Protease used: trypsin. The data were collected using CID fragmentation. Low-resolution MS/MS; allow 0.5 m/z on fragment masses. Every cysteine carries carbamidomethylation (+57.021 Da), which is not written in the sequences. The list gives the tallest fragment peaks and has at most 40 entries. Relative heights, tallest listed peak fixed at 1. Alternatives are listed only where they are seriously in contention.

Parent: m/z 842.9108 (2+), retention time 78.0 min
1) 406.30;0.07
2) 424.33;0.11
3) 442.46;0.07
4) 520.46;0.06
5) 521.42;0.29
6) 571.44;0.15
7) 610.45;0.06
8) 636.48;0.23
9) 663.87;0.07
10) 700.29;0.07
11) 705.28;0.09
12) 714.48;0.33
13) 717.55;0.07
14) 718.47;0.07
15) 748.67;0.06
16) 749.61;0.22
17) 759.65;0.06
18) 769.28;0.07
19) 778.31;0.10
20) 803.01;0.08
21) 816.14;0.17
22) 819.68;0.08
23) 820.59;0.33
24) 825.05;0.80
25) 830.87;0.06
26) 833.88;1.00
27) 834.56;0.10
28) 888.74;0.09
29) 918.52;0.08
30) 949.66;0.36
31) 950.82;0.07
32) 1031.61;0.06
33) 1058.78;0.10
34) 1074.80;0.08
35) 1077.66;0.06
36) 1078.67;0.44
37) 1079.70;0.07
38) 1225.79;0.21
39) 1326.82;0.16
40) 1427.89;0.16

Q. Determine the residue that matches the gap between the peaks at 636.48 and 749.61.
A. A difference of 113.13 is observed; it matches leucine or isoleucine (L/I), residue mass 113.08.

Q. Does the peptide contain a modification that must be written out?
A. Yes. Modification entry: a heavy SILAC label on K13 and a heavy SILAC label on R14.

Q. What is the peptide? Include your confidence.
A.
- EQTTFEEALDEAK[Label:13C(6)15N(2)]R[Label:13C(6)15N(4)], high, 99%

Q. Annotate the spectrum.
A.
521.42 y4
636.48 y5
749.61 y6
820.59 y7
949.66 y8
1078.67 y9
1225.79 y10
1326.82 y11
663.87 y11 2+
1427.89 y12
714.48 y12 2+
442.46 b4-H2O
718.47 b6-H2O
918.52 b8-H2O
1031.61 b9-H2O
833.88 p-H2O 2+
950.82 y8 iso1
1079.70 y9 iso1

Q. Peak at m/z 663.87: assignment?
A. Ion: y11 2+. m/z: 663.87. Corresponds to the last 11 residues (TFEEALDEAKR), charge 2+.

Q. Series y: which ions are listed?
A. y4, y5, y6, y7, y8, y9, y10, y11 and y12.